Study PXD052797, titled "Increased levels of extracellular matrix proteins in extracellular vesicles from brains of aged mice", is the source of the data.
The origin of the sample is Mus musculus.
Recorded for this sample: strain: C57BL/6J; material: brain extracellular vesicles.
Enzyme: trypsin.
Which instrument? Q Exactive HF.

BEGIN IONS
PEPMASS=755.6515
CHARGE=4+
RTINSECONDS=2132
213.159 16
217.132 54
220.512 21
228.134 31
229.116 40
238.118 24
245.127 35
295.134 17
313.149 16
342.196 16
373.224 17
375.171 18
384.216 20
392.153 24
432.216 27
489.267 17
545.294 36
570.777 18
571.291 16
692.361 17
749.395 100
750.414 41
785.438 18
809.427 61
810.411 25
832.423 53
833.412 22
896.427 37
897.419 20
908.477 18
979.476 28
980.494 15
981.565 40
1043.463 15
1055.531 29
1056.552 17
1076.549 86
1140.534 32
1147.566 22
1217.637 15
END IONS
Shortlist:
1) LPFKPTTPVIM(+15.99)VGPGTGVAPFM(+15.99)GFIQER [strong, 90%]
Molecular formula: C140H219N33O37S2
Calculated monoisotopic mass: 3018.5711 Da
Error: +1.9 ppm
Bond coverage: 8 of 27
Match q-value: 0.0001
Protein match: NADPH--cytochrome P450 reductase (Por, P37040)
Taxon: Mus musculus
Stretches of unproven order: L1-T7, P8-V9, I10-A19, P20-F21, Q26-R28
Explained peaks: {"int(GVA)": 228.134, "int(GPGT)": 313.149, "b7-H2O^2+": 384.216, "y3": 432.216, "y4": 545.294, "y9^2+": 570.777, "y5": 692.361, "y6": 749.395, "b7": 785.438, "y7-CH4SO": 832.423, "y7": 896.427, "b9": 981.565, "y9": 1140.534}